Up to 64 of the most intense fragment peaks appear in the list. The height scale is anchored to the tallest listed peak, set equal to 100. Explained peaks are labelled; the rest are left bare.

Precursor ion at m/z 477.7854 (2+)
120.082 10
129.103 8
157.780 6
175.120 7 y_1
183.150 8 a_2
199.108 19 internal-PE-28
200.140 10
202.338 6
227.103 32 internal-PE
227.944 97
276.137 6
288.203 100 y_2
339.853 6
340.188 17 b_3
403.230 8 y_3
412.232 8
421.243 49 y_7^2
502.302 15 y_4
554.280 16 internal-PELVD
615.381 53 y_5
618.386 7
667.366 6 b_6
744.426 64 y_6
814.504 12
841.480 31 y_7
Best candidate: LPELVDIR (99%)
Molecular formula: C43H75N11O13
Calculated monoisotopic mass: 953.5546 Da
Precursor error: +1.7 ppm
Share of listed intensity explained: 71%
Backbone bonds with an ion: 7 of 7
Stretches of unproven order: none

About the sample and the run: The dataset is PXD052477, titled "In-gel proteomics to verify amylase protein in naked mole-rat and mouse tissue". Organisms in this study: Mus musculus and Heterocephalus glaber. The peptides result from digestion with trypsin. The fragmentation method was HCD, and the measurements were made on Orbitrap Exploris 480.